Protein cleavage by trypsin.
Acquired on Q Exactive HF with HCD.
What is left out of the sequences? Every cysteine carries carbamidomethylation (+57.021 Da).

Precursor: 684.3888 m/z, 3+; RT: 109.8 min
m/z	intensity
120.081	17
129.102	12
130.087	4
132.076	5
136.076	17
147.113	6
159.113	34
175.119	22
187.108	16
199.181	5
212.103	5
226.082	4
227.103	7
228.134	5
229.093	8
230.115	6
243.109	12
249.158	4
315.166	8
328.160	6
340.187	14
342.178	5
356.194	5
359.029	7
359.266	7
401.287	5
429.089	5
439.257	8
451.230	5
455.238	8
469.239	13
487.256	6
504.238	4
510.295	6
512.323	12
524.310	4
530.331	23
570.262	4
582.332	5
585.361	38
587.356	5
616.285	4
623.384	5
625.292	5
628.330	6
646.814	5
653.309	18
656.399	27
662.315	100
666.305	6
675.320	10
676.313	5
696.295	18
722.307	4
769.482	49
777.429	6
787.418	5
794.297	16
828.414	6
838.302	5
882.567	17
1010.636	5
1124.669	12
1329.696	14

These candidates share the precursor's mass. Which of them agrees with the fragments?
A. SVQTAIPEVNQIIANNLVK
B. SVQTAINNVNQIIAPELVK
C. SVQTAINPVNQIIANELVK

Candidate B. The b and y ion matches total 6 for A, 11 for B and 5 for C.

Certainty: 0.99
Peaks accounted for:
129.10: y1-H2O+
130.09: y1-NH3+
147.11: y1+
159.11: a2+
187.11: b2+
315.17: b3+
328.16: int. NNV
340.19: int. PEL
342.18: int. INN
356.19: int. NQI
359.27: y3+
439.26: int. PELV
469.24: b5-H2O+
487.26: b5+
585.36: y5+
656.40: y6+
769.48: y7+
828.41: b8+
882.57: y8+
1124.67: y10+